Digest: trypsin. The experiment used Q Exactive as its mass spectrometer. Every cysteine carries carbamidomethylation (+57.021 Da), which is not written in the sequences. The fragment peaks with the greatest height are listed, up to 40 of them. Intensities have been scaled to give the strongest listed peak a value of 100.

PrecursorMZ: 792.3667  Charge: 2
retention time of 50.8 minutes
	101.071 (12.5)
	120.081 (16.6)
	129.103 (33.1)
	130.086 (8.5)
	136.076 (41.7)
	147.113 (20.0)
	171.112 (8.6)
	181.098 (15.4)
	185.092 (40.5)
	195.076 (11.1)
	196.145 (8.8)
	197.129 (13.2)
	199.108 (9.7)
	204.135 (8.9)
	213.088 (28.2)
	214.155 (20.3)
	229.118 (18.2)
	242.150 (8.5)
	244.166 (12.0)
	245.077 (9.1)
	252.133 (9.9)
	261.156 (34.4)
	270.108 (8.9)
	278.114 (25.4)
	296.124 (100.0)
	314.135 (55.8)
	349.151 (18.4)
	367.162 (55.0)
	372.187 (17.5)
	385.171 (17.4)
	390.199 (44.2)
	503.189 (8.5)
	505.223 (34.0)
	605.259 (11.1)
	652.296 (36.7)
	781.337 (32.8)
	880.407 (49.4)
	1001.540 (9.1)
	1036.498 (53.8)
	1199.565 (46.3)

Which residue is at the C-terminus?
Lysine [K].

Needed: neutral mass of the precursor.
M = (m/z − 1.00728) × 2 = 1582.719 Da.

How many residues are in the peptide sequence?
Residues: 15.

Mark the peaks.
147.11: y1, 204.14: y2, 261.16: y3, 390.20: y4, 505.22: y5, 652.30: y6, 781.34: y7, 880.41: y8, 1036.50: y10, 1199.57: y11, 213.09: b2, 314.14: b3, 385.17: b4, 605.26: b6, 129.10: y1-18, 130.09: y1-17, 372.19: y4-18, 195.08: b2-18, 296.12: b3-18, 367.16: b4-18, 185.09: a2, 171.11: PT-28 internal, 181.10: PT-18 internal, 199.11: PT internal, 229.12: VE internal, 245.08: DE internal, 120.08: immonium F, 136.08: immonium Y

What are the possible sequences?
DPTAYGVVEFDEGGK (99%)

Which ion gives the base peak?
For m/z 296.124, the assignment is b3-18: the first 3 residues (DPT), charge 1+ after loss of water.

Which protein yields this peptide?
Glucose-1-phosphate thymidylyltransferase (rfbA, S6A2J2, Treponema pedis), residues 142 to 156.